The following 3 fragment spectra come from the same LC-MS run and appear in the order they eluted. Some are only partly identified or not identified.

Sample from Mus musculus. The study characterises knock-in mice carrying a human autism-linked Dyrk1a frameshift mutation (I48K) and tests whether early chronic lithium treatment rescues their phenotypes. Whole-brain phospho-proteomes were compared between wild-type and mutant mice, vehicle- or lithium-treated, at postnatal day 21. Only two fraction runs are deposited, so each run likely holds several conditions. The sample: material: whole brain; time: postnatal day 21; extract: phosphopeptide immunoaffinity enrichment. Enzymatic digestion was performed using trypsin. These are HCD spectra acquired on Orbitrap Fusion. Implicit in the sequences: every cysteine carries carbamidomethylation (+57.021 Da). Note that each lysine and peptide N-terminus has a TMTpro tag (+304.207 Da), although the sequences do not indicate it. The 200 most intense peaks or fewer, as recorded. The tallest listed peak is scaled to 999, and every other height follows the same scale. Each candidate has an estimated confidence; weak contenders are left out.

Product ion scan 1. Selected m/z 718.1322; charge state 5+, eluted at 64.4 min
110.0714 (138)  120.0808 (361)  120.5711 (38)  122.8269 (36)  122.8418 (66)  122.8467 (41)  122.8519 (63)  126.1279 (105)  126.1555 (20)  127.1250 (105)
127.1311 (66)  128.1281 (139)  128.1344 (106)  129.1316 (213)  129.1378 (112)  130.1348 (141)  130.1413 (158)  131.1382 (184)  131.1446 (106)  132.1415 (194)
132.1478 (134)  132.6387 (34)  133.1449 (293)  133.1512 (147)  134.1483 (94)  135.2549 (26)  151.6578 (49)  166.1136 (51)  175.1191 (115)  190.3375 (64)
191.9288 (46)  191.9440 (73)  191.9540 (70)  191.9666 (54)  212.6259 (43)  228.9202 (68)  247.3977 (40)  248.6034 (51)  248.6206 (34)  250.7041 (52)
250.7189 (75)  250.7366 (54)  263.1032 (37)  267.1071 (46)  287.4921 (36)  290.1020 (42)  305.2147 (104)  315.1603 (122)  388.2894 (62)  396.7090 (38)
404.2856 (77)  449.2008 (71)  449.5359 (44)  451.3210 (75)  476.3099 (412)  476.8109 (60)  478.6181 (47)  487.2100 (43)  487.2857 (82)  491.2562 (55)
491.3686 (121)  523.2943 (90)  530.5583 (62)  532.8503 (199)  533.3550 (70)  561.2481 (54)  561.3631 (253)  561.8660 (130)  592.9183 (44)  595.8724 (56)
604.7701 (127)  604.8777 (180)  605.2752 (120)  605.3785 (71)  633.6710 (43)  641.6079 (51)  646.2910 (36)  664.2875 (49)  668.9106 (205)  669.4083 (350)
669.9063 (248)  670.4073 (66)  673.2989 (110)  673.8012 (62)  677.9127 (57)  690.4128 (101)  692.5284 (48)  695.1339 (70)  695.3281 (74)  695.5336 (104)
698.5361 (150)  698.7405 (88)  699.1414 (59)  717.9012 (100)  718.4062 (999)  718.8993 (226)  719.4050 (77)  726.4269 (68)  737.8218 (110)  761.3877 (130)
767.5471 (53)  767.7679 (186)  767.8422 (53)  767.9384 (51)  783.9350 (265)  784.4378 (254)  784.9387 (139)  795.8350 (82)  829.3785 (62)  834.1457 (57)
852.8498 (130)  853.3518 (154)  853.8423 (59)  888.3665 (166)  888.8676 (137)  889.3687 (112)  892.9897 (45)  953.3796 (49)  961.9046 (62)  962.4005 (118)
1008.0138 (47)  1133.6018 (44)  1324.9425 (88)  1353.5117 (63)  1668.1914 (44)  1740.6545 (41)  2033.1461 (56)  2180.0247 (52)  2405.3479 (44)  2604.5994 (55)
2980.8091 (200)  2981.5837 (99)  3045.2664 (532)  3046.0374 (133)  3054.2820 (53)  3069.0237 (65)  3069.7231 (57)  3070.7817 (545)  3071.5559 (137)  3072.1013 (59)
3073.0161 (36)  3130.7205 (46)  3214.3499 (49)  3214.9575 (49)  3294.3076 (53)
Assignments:
b3^2+ 476.3099
imm(F) 120.0808
reporter 133.1449
b9^2+ 783.9350
b9^2+ M+1 784.4378
b5^2+ 561.3631
reporter 129.1316
b4^2+ 532.8503
reporter 132.1415
reporter 131.1382
b6^2+ 604.8777
y15-98^2+ 888.3665
reporter 130.1413
y14-98^2+ M+1 853.3518
precursor-98^5+ 698.5361
reporter 133.1512
reporter 130.1348
reporter 128.1281
b9^2+ M+2 784.9387
imm(H) 110.0714
y15-98^2+ M+1 888.8676
reporter 132.1478
y14-98^2+ 852.8498
b5^2+ M+1 561.8660
y10-98^2+ 604.7701
y5-98^2+ 315.1603
y10-98^2+ M+1 605.2752
y16-98^2+ M+1 962.4005
y1 175.1191
y15-98^2+ M+2 889.3687
reporter 129.1378
y11-98^2+ 673.2989
y12-98^2+ 737.8218
reporter 131.1446
reporter 128.1344
reporter 127.1250
reporter 126.1279
tag ion 305.2147
reporter 134.1483
precursor-98^5+ M+1 698.7405
b1 404.2856
b6^2+ M+1 605.3785
b4^2+ M+1 533.3550
b8^2+ 726.4269
reporter 127.1311
y16-98^2+ 961.9046
y11-98^2+ M+1 673.8012
b3^2+ M+1 476.8109
b6-18^2+ 595.8724
y9-98^2+ 561.2481
y2^2+ 166.1136
b13^2+ 1008.0138
b11^2+ 892.9897
Peptide call: VKDIGSENDFADDEHSTFEDNDS(ph)RR (98%)
Mass error: +2.9 ppm
Explained intensity: 46%
Observed mass: 3585.625 Da

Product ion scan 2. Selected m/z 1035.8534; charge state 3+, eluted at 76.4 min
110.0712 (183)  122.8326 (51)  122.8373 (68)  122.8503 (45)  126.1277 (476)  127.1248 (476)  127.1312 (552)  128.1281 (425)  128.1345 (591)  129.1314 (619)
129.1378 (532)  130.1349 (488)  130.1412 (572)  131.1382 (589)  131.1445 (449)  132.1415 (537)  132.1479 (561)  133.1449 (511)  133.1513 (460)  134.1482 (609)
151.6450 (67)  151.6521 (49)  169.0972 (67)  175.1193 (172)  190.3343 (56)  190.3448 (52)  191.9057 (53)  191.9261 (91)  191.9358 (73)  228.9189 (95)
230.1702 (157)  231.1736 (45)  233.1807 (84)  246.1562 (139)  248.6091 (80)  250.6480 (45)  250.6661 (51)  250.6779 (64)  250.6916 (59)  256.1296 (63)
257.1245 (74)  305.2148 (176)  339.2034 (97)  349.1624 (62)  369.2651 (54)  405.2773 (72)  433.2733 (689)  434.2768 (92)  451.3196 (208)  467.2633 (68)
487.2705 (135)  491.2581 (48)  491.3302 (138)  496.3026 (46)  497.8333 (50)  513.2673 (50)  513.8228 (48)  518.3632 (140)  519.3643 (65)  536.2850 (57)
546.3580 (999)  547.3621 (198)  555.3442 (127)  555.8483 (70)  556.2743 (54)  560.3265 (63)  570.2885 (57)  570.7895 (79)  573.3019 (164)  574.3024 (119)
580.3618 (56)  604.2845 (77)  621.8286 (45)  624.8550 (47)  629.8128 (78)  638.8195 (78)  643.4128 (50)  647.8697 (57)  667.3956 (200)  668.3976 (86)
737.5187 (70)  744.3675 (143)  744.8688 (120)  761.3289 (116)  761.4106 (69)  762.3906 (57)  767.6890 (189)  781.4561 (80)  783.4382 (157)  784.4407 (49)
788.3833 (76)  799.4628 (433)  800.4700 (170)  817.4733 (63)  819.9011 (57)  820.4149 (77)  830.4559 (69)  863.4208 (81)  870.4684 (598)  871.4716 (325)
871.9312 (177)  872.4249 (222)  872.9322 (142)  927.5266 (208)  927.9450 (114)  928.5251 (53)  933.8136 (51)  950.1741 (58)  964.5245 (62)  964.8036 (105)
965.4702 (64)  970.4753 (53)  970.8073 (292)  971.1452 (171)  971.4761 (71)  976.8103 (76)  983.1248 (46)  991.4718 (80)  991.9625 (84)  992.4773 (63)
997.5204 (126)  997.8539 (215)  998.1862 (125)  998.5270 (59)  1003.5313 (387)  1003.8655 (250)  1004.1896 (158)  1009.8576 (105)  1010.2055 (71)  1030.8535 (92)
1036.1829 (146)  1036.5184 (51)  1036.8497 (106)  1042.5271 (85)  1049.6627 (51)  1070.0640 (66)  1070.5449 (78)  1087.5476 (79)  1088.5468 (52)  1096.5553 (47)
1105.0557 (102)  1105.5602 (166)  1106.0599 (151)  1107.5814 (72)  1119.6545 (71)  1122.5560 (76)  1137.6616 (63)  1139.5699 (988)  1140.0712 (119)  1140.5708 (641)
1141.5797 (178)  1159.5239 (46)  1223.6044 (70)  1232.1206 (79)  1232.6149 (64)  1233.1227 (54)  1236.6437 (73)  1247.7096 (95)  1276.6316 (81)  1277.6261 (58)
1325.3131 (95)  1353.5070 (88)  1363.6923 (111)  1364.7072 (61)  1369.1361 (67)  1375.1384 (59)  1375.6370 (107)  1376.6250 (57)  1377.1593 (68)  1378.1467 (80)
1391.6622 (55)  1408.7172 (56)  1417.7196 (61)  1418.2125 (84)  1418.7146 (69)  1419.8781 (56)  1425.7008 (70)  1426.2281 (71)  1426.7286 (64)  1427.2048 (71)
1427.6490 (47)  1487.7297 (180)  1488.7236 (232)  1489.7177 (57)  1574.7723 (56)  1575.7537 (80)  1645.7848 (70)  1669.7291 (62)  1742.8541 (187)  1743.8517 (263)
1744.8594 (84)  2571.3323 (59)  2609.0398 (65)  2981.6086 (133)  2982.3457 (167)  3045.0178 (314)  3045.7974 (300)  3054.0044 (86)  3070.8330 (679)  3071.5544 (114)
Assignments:
b2 546.3580
y11 1139.5699
b1 433.2733
y11 M+1 1140.5708
reporter 129.1314
reporter 134.1482
y8 870.4684
reporter 128.1345
reporter 131.1382
reporter 130.1412
reporter 132.1479
reporter 127.1312
reporter 132.1415
reporter 129.1378
reporter 133.1449
reporter 130.1349
reporter 126.1277
reporter 127.1248
reporter 133.1513
reporter 131.1445
b5-98 799.4628
reporter 128.1281
y8 M+1 871.4716
y17 M+1 1743.8517
y14 M+1 1488.7236
b2 M+1 547.3621
y17 1742.8541
imm(H) 110.0712
y14 1487.7297
y11 M+2 1141.5797
y17^2+ 871.9312
tag ion 305.2148
y1 175.1193
b5-98 M+1 800.4700
y21^2+ M+1 1105.5602
y5 573.3019
y7 783.4382
y21^2+ M+2 1106.0599
y14^2+ 744.3675
a2 518.3632
y2 246.1562
y14^2+ M+1 744.8688
y5 M+1 574.3024
b9 1363.6923
y21^2+ 1105.0557
PLQ internal 339.2034
b1 M+1 434.2768
y10 1042.5271
y17 M+2 1744.8594
y12 1276.6316
y17-17^2+ 863.4208
y19-17^2+ 991.4718
y11^2+ M+1 570.7895
y12-18^2+ 629.8128
y12^2+ 638.8195
PASPNH internal 604.2845
y11-17 1122.5560
QQ internal 257.1245
b7 1107.5814
a1 405.2773
y16 1645.7848
PLQQ internal 467.2633
PA internal 169.0972
a2 M+1 519.3643
b8-98 1137.6616
PAS internal 256.1296
PNH internal 349.1624
b9 M+1 1364.7072
y12 M+1 1277.6261
y14 M+2 1489.7177
y11^2+ 570.2885
y15 1574.7723
y5-17 556.2743
b3 643.4128
y7 M+1 784.4407
y21-17^2+ 1096.5553
Peptide call: QIPSS(ph)PLQQPASPNHPGDSPLPTEAR (85%) or QIPS(ph)SPLQQPASPNHPGDSPLPTEAR (10%)
Mass error: +4.2 ppm
Explained intensity: 61%
Observed mass: 3104.538 Da

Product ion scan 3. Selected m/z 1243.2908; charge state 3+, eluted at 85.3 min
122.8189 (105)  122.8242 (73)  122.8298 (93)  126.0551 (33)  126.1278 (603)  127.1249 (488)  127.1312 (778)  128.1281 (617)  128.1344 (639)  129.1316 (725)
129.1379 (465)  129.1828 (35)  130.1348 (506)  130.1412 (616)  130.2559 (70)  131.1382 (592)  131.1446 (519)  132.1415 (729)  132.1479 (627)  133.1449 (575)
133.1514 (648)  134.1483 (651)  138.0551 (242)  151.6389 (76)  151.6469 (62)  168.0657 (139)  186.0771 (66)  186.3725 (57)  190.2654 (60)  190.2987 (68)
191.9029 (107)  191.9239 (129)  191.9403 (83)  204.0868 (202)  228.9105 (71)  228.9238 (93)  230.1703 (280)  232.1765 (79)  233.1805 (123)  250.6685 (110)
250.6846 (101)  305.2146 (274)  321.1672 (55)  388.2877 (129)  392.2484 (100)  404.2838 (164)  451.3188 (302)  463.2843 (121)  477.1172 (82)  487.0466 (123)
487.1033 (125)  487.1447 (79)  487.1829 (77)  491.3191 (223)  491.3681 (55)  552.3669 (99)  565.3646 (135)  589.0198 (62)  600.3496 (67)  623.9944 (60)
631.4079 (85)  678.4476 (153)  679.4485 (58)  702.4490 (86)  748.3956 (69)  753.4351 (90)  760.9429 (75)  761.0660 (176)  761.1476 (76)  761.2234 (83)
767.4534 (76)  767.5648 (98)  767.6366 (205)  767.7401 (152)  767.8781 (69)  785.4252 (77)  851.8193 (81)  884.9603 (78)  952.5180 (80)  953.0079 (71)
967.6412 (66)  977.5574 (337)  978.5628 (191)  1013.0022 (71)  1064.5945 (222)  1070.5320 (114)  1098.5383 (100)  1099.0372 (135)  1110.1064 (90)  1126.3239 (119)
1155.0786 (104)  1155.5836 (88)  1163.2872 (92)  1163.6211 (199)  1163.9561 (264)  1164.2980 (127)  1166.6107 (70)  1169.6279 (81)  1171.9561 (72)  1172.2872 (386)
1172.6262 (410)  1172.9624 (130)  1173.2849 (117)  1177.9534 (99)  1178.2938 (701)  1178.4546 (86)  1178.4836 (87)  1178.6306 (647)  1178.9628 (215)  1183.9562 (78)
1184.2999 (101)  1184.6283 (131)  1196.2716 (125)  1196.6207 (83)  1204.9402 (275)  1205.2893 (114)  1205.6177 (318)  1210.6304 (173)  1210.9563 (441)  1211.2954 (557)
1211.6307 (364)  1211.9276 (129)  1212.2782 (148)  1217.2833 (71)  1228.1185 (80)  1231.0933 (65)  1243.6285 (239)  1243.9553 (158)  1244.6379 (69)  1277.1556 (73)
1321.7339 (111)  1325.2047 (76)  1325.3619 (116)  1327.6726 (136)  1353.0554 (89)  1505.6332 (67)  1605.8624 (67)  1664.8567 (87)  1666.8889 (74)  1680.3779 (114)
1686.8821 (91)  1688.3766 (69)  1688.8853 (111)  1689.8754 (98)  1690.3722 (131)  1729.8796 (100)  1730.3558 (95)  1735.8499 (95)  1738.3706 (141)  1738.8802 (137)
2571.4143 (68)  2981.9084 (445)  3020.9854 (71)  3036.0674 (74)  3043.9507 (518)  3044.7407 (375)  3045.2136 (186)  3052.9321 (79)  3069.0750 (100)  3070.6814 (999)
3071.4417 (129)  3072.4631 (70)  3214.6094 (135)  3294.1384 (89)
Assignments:
reporter 127.1312
reporter 132.1415
reporter 129.1316
reporter 134.1483
reporter 133.1514
reporter 128.1344
reporter 132.1479
reporter 128.1281
reporter 130.1412
reporter 126.1278
reporter 131.1382
reporter 133.1449
precursor-98^3+ M+2 1211.2954
reporter 131.1446
reporter 130.1348
reporter 127.1249
reporter 129.1379
precursor-98^3+ M+1 1210.9563
precursor-98^3+ M+3 1211.6307
y6 977.5574
y1 451.3188
tag ion 305.2146
y7 1064.5945
y6 M+1 978.5628
precursor-98^3+ 1210.6304
y3 678.4476
y2 565.3646
b16-98^2+ M+1 1099.0372
b2 463.2843
y10 1321.7339
b17-98^2+ 1155.0786
b1 392.2484
b16-98^2+ 1098.5383
b17-98^2+ M+1 1155.5836
b10^2+ 785.4252
b14-98^2+ 1013.0022
y3 M+1 679.4485
Peptide call: SAQGTESGKDS(ph)EQENGLGSLSPSDLNK (45%) or SAQGT(ph)ESGKDSEQENGLGSLSPSDLNK (35%) or SAQGTES(ph)GKDSEQENGLGSLSPSDLNK (10%)
Observed mass: 3726.851 Da